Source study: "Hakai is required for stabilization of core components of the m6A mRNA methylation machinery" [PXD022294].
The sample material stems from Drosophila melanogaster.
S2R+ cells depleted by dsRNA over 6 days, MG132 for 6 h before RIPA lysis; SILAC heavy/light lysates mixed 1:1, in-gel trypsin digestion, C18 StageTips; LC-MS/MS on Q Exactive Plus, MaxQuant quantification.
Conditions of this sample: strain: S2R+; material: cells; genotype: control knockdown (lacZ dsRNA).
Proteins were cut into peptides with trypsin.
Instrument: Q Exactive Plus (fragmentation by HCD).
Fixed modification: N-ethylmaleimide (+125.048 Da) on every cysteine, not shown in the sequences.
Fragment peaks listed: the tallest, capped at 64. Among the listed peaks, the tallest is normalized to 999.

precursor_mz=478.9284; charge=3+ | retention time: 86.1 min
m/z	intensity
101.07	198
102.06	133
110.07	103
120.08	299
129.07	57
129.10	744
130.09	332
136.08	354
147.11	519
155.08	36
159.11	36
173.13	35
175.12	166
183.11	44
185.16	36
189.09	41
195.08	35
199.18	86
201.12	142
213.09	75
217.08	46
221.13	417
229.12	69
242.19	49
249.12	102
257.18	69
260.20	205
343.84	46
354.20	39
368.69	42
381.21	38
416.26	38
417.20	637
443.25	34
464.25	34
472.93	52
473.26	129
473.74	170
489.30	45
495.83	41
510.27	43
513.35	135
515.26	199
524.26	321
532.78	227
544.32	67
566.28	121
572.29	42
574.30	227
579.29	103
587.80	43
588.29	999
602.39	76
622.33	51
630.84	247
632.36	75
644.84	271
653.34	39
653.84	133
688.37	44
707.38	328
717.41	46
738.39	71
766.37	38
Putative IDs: {"RRFEEDLTQLK": "99%"}
Chemical formula: C62H103N19O20; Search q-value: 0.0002; From protein: Rho-associated protein kinase (Rok, Q9U779); Protein's organism: Drosophila melanogaster; Neutral mass: 1433.763 Da; Residues the ladder does not order: R1-E5
Ions assigned:
| m/z | ion |
|---|---|
| 101.07 | immonium Q |
| 102.06 | immonium E |
| 120.08 | immonium F |
| 129.10 | y_1-H2O |
| 130.09 | y_1-NH3 |
| 147.11 | y_1 |
| 201.12 | int(DL-CO) |
| 229.12 | int(DL) |
| 242.19 | y_2-H2O |
| 260.20 | y_2 |
| 417.20 | b_6++ |
| 443.25 | b_3-NH3 |
| 472.93 | p-H2O+++ |
| 473.26 | p-NH3+++ |
| 473.74 | b_7++ |
| 489.30 | y_4 |
| 515.26 | b_8-H2O++ |
| 524.26 | b_8++ |
| 572.29 | b_4-NH3 |
| 579.29 | b_9-H2O++ |
| 588.29 | b_9++ |
| 602.39 | y_5 |
| 630.84 | y_10-H2O++ |
| 644.84 | b_10++ |
| 717.41 | y_6 |